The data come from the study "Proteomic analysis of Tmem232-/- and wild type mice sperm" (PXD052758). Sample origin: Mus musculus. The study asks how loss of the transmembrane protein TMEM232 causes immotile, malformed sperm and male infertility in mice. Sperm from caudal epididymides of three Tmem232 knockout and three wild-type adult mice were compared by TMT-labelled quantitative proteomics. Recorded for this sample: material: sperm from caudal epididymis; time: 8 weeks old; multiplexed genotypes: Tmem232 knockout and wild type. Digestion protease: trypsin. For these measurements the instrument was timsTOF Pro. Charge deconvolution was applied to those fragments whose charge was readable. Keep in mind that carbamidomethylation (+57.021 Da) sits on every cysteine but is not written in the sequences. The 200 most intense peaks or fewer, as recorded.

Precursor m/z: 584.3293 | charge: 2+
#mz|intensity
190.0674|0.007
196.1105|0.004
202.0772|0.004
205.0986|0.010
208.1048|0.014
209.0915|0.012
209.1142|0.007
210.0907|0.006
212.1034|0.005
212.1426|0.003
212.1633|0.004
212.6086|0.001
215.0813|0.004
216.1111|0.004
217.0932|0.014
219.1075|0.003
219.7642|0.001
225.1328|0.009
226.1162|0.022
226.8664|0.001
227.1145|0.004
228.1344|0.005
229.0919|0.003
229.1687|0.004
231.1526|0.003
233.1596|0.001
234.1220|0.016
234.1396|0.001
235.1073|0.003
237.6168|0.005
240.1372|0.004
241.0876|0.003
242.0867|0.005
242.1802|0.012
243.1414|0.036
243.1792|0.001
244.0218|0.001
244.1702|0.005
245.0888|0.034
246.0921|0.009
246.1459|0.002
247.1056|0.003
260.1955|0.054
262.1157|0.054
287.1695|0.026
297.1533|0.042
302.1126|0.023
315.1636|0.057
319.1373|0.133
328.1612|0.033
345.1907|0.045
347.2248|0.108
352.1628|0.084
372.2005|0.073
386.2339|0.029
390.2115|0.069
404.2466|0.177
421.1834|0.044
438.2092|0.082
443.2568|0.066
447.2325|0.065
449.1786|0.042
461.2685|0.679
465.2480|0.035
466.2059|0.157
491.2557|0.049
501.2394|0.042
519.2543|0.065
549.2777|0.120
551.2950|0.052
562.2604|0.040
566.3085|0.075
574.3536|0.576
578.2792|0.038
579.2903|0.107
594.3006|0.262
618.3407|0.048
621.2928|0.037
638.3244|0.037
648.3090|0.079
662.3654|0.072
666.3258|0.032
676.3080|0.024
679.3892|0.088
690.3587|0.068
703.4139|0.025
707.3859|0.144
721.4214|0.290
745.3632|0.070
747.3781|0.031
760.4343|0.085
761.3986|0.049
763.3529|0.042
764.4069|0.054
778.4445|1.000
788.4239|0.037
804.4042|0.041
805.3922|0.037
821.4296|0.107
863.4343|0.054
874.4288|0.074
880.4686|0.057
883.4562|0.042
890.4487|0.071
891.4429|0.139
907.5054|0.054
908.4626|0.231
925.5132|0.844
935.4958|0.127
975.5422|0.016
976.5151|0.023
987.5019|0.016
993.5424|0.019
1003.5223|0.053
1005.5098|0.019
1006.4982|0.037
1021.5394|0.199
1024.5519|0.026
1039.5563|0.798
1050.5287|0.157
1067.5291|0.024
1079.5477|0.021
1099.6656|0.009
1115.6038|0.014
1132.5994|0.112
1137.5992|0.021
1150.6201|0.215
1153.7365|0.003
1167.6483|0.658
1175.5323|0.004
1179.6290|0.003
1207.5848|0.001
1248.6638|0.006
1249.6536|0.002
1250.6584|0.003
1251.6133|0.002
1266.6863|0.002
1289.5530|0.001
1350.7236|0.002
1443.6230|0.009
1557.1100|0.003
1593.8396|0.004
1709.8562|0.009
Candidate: KNFGFIGGSLK
Confidence: very high, 99%
Modified residues: none
Matched intensity: 75%
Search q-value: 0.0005
Observed mass: 1166.644 Da
Ion assignments:
mz,ion
225.1328,b2-H2O
226.1162,b2-NH3
228.1344,int. IGG
234.1220,int. NF-CO
243.1414,b2
260.1955,y2
262.1157,int. NF
315.1636,int. IGGS
319.1373,int. NFG
345.1907,b6-H2O 2+
347.2248,y3
352.1628,int. FGF
372.2005,b3-H2O
386.2339,y4-H2O
390.2115,b3
404.2466,y4
443.2568,y5-H2O
447.2325,b4
461.2685,y5
465.2480,int. FGFI
466.2059,int. NFGF
566.3085,a5
574.3536,y6
594.3006,b5
679.3892,a6
690.3587,b6-NH3
703.4139,y7-H2O
707.3859,b6
721.4214,y7
747.3781,b7-NH3
760.4343,y8-H2O
764.4069,b7
778.4445,y8
804.4042,b8-NH3
821.4296,b8
880.4686,a9
890.4487,b9-H2O
891.4429,b9-NH3
907.5054,y9-H2O
908.4626,b9
925.5132,y9
993.5424,a10
1003.5223,b10-H2O
1021.5394,b10
1039.5563,y10
1167.6483,precursor